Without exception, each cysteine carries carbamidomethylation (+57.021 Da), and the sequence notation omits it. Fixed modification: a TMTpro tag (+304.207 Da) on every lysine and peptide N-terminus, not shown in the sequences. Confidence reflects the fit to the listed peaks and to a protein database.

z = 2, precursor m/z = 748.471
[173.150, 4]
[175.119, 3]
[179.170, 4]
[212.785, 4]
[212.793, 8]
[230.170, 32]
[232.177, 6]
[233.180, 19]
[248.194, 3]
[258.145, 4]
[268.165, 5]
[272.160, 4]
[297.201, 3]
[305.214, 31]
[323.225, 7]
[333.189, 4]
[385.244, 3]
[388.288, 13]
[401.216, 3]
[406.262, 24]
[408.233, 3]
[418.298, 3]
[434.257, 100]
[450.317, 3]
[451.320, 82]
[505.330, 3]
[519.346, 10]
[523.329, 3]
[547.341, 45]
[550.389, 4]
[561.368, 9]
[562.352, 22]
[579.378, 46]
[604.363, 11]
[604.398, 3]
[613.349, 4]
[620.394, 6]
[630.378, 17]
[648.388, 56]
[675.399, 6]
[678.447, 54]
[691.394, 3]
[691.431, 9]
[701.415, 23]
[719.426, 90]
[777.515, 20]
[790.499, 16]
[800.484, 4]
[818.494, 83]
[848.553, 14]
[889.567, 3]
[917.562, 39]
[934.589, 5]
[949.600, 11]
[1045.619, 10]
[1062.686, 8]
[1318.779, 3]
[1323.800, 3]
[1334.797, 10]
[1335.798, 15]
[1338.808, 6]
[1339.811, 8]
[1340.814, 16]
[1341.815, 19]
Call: ELTAVVQK (99%)
Modifications: only the fixed ones
Formula: C55[13C]14H120N12[15N]4O19
Backbone bonds with an ion: 7 of 7
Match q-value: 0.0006
Precursor neutral mass: 1494.927 Da
Fragment annotation: int TAV = 272.16 | whole tag = 305.21 | int LTAV = 385.24 | a1 = 406.26 | b1 = 434.26 | y1 = 451.32 | a2 = 519.35 | y7-NH3(2+) = 523.33 | b2 = 547.34 | y2-H2O = 561.37 | y2-NH3 = 562.35 | y2 = 579.38 | a3 = 620.39 | b3-H2O = 630.38 | b3 = 648.39 | y3 = 678.45 | a4 = 691.43 | b4-H2O = 701.42 | b4 = 719.43 | y4 = 777.52 | a5 = 790.50 | b5-H2O = 800.48 | b5 = 818.49 | y5 = 848.55 | a6 = 889.57 | b6 = 917.56 | y6 = 949.60 | b7 = 1045.62 | y7 = 1062.69

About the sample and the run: The sample under study is from Rattus norvegicus. Sample conditions: material: whole brain. Proteins were cut into peptides with trypsin. Spectra were acquired by HCD fragmentation; the instrument was Orbitrap Fusion.